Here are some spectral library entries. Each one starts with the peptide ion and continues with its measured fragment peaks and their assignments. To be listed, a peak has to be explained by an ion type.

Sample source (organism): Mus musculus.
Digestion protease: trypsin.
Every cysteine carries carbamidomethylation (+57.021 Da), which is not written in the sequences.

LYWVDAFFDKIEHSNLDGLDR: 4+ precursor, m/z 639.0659
110.072 90 imm. H
120.081 314 imm. F
136.076 999 imm. Y
159.092 614 imm. W
175.119 199 y1
215.103 69 int. VD
244.129 35 int. DK
249.160 747 a2
277.155 146 b2
322.155 97 int. YW-CO
334.139 84 int. DAF
350.150 108 int. YW
401.182 66 int. WVD
410.173 33 int. FFD
460.251 450 y4
463.234 30 b3
513.751 50 y9(2+)
558.257 31 y5-NH3
575.278 256 y5
602.633 33 y15(3+)
626.311 31 y16(3+)
664.654 53 y17(3+)
664.985 78 y17(3+)+i
688.362 97 y6
690.356 39 y12-NH3(2+)
697.677 84 y18(3+)
698.859 116 y12(2+)
748.361 33 b6
756.375 89 y13(2+)
759.704 38 y19(3+)
802.406 90 y7
821.403 34 y14-NH3(2+)
829.910 143 y14(2+)
889.437 187 y8
903.442 139 y15(2+)
938.963 128 y16(2+)
987.466 40 y17-H2O(2+)
987.969 64 y17-NH3(2+)
996.476 332 y17(2+)
1026.493 134 y9
1046.007 154 y18(2+)
1155.539 137 y10
1268.623 86 y11
Reliability: high

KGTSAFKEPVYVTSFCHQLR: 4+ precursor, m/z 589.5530
102.055 108 imm. E
110.072 126 imm. H
120.081 533 imm. F
133.043 117 imm. C(cam)
136.076 706 imm. Y
169.097 85 b2-NH3
169.133 801 int. PV-CO
175.119 253 y1
197.128 533 int. PV
235.144 567 int. VY-CO
263.139 291 int. VY
277.164 96 y4(2+)
288.202 131 y2
357.180 143 y5(2+)
360.191 446 int. PVY
416.714 95 b8-NH3(2+)
425.226 164 b8(2+)
430.714 108 y6(2+)
445.241 135 b5
459.258 96 int. PVYV
473.752 75 b9(2+)
474.230 205 y7(2+)
502.919 219 y12(3+)
523.290 70 b10(2+)
524.752 557 y8(2+)
553.320 477 y4
574.289 425 y9(2+)
592.308 406 b6
647.321 71 b17(3+)
655.817 694 y10(2+)
705.351 188 y11(2+)
713.349 414 y5
720.403 216 b7
753.875 380 y12(2+)
831.432 251 b8-H2O
849.445 173 b8
860.416 321 y6
947.451 634 y7
1031.474 70 y8-NH3
1048.498 999 y8
1147.573 255 y9
1310.628 240 y10
Reliability: high

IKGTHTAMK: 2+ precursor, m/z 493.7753
104.053 13 imm. M
110.072 25 imm. H
129.102 999 y1-H2O
130.087 58 y1-NH3
147.113 100 y1
225.159 30 b2-NH3
239.113 21 int. TH
242.185 27 b2
278.153 35 y2
296.137 16 int. GTH
349.188 28 y3
364.179 17 y7-H2O(2+)
373.181 12 y7(2+)
397.183 41 int. GTHT
428.226 52 y8-H2O(2+)
428.722 67 y8-NH3(2+)
437.234 281 y8(2+)
484.768 29 precursor-H2O(2+)
537.313 10 b5
569.284 14 y5-H2O
587.298 56 y5
620.348 13 b6-H2O
688.343 33 y6
691.386 10 b7-H2O
727.355 121 y7-H2O
745.365 563 y7
840.435 28 b8
855.447 19 y8-H2O
873.461 114 y8
Reliability: high

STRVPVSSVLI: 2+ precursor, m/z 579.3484
132.102 148 y1
245.186 409 y2
320.690 80 b6(2+)
398.720 260 b8-H2O(2+)
407.725 192 b8(2+)
448.253 110 b9-H2O(2+)
640.368 115 b6
727.401 88 b7
796.430 507 b8-H2O
797.421 80 b8-NH3
814.441 640 b8
885.514 866 a9
913.509 999 b9
1026.600 239 b10
Reliability: high

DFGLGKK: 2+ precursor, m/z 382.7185
120.081 881 imm. F
129.102 463 y1-H2O
130.087 122 y1-NH3
147.113 155 y1
177.102 99 int. FG-CO
186.124 258 int. GK
205.096 37 int. FG
235.107 999 a2
263.102 94 b2
275.207 47 y2
320.123 69 b3
325.205 120 y6(2+)
332.230 140 y3
374.206 215 precursor-NH3(2+)
445.315 76 y4
502.334 676 y5
601.295 45 b6-NH3
618.322 35 b6
Reliability: high

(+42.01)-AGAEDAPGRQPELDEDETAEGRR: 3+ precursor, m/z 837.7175
112.087 76 imm. R-NH3
114.055 110 b1
171.076 448 b2
175.119 440 y1
194.624 424 y3(2+)
214.118 162 a3
242.113 515 b3
258.109 77 int. GAE
316.114 84 int. AED
345.188 345 y6(2+)
371.156 112 b4
373.134 239 int. GAED
388.242 79 y3
400.704 105 y7-H2O(2+)
409.709 999 y7(2+)
467.222 310 y8(2+)
486.183 164 b5
522.740 104 y9-H2O(2+)
531.743 898 y9(2+)
557.220 69 b6
571.295 75 y5-NH3
589.258 75 y10(2+)
645.801 245 y11(2+)
757.347 64 y20(3+)
758.847 184 y13(2+)
781.028 65 y21(3+)
800.029 164 y22(3+)
814.362 82 y14-NH3(2+)
818.405 113 y7
831.715 350 precursor-H2O(3+)
920.929 65 y16-NH3(2+)
968.961 65 y17-H2O(2+)
969.451 550 y17-NH3(2+)
977.962 183 y17(2+)
995.446 142 b10
1004.474 65 y18-H2O(2+)
1004.968 131 y18-NH3(2+)
1013.478 88 y18(2+)
1062.478 233 y9
1071.000 85 y19(2+)
1127.011 119 y20-NH3(2+)
1135.517 71 y20(2+)
1160.479 63 y10-NH3
1169.022 163 b22(2+)
1449.661 346 b14
1693.742 213 b16
Reliability: high